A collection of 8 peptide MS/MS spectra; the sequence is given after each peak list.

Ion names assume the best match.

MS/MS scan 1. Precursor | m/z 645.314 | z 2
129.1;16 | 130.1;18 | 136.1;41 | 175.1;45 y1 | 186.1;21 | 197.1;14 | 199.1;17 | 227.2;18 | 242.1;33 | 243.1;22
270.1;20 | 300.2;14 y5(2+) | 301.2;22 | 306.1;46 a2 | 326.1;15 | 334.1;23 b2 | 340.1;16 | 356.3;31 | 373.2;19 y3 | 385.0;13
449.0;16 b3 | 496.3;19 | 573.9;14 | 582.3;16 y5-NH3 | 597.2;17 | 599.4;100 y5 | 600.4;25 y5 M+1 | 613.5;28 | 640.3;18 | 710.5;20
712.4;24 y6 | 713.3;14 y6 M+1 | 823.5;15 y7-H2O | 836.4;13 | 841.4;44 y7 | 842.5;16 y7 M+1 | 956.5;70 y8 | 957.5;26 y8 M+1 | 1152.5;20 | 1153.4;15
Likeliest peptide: M(ox)WDELPEVVR - near certain
Formula: C57H88N14O18S; Cleavages seen: 6 of 9; Protein match: D-beta-hydroxybutyrate dehydrogenase, mitochondrial (Bdh1, P29147); Protein's organism: Rattus norvegicus; Order not fixed by the main ion series: M1-W2, P6-E7

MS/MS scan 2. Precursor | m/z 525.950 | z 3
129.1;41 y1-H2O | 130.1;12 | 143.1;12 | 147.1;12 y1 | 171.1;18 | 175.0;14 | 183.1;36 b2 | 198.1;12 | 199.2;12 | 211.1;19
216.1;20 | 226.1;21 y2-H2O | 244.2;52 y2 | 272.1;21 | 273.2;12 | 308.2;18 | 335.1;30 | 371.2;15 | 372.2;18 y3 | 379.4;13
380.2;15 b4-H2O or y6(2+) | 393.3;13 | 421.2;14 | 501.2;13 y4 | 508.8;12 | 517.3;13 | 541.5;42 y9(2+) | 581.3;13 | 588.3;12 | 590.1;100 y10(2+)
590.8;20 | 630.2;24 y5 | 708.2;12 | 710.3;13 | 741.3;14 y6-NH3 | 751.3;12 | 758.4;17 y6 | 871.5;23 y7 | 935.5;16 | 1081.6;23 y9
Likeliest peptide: (-h2o)-EATNPPIIQEEKPK - near certain
Formula: C70H114N18O23; Cleavages seen: 10 of 13; Protein match: Protein disulfide-isomerase A3 (Pdia3, P11598); Protein's organism: Rattus norvegicus; Order not fixed by the main ion series: E1-A2, T3-N4, P6-I7

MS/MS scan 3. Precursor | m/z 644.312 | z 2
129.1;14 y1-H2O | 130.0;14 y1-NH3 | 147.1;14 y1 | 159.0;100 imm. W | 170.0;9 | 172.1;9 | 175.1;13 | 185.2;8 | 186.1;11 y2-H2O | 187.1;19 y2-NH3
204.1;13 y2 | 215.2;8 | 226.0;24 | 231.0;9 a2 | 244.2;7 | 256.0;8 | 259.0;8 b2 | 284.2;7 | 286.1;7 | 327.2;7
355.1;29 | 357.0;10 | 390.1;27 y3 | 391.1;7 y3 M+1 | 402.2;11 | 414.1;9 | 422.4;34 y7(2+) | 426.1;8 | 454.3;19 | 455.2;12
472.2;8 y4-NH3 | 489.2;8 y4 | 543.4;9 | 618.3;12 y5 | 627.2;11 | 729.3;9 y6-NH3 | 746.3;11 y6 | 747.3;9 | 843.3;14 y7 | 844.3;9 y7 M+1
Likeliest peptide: (pyro)-QFWPQEVWGK - near certain
Formula: C64H82N14O15; Cleavages seen: 8 of 9; Protein match: Squalene synthase (Fdft1, Q02769); Protein's organism: Rattus norvegicus; Order not fixed by the main ion series: Q1-F2

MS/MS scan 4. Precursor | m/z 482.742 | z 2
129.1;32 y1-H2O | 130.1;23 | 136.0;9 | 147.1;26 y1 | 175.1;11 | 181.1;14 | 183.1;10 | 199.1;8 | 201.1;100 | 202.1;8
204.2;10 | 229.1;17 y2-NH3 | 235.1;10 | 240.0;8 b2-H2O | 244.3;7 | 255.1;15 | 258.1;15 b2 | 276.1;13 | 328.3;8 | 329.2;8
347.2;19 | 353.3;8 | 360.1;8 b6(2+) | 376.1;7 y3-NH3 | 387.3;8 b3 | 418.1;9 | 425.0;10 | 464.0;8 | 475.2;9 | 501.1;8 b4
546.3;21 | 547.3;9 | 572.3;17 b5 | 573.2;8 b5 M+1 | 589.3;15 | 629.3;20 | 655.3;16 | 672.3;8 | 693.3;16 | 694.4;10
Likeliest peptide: KEENAM(ox)VK - near certain
Formula: C39H69N11O15S; Cleavages seen: 6 of 7; Order not fixed by the main ion series: K1-E2

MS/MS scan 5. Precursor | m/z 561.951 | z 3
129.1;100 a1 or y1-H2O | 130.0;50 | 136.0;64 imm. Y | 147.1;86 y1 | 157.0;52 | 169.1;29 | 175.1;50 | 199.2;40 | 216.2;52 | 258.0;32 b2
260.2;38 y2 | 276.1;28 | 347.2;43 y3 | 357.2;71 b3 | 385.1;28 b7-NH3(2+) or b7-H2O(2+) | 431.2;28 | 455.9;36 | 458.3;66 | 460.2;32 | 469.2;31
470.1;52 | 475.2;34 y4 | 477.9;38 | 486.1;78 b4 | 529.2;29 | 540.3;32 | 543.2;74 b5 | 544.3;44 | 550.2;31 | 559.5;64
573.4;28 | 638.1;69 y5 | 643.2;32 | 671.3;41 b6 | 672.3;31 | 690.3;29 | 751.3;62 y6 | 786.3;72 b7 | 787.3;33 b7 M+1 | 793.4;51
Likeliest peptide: RTVEGQDM(ox)LYQSLK - near certain
Formula: C71H118N20O25S; Cleavages seen: 12 of 13; Protein match: AP-1 complex subunit beta-1 (Ap1b1, P52303); Protein's organism: Rattus norvegicus; Order not fixed by the main ion series: R1-T2

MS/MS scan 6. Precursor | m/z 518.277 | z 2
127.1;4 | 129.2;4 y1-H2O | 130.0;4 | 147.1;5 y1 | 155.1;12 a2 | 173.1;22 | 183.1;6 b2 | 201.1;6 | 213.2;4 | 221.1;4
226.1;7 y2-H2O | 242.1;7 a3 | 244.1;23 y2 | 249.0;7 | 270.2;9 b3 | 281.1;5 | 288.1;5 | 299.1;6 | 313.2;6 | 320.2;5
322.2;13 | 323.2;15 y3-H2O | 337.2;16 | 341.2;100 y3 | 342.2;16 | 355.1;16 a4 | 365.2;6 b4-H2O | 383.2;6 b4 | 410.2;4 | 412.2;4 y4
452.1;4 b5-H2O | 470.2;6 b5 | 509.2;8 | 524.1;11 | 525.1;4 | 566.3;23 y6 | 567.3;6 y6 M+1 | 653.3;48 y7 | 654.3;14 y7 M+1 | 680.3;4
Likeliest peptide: (pyro)-QASISGPAPPK - near certain
Formula: C46H74N12O15; Cleavages seen: 8 of 10; Protein match: Synapsin-1 (Syn1, P09951); Protein's organism: Rattus norvegicus; Order not fixed by the main ion series: Q1-A2, G6-P7

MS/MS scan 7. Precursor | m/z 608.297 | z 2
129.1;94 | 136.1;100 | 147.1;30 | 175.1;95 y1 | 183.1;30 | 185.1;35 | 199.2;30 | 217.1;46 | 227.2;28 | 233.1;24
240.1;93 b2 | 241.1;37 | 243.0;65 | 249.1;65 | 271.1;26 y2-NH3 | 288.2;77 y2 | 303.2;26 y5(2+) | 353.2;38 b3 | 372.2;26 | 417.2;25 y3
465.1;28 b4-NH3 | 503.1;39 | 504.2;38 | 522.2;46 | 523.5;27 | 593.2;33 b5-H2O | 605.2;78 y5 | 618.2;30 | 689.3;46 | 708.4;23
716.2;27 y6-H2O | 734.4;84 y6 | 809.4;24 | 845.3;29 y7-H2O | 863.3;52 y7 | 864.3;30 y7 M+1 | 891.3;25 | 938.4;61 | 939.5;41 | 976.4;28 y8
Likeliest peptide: (pyro)-QQLEETSEIR - near certain
Formula: C50H82N14O21; Cleavages seen: 7 of 9; Protein match: Microtubule-actin cross-linking factor 1 (Macf1, D3ZHV2); Protein's organism: Rattus norvegicus; Order not fixed by the main ion series: Q1-Q2, T6-S7

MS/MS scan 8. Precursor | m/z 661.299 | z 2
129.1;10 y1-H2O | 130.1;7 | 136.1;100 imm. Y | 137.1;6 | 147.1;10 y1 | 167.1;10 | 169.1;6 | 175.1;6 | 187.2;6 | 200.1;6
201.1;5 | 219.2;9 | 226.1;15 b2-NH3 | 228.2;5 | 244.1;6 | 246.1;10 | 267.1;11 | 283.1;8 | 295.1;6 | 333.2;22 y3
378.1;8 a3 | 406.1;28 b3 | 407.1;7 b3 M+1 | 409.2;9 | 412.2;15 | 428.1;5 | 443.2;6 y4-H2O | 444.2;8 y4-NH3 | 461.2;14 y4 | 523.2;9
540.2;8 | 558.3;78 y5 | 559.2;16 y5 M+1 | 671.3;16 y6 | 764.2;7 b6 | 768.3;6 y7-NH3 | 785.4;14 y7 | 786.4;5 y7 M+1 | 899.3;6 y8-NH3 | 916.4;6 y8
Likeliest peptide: (-nh3)-QMYMNLPQGEK - near certain
Formula: C57H88N14O18S2; Cleavages seen: 7 of 10; Protein match: Glutamine synthetase (Glul, P09606); Protein's organism: Rattus norvegicus; Order not fixed by the main ion series: Q1-Y3, G9-E10

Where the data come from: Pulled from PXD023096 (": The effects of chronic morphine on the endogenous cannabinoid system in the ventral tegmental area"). The specimen is from Rattus norvegicus. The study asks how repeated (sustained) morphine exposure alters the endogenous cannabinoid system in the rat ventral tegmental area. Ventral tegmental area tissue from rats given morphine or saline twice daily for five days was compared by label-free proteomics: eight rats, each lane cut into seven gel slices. MS/MS acquired on Orbitrap Fusion Lumos. Expect fragment mass errors of up to 0.5 m/z.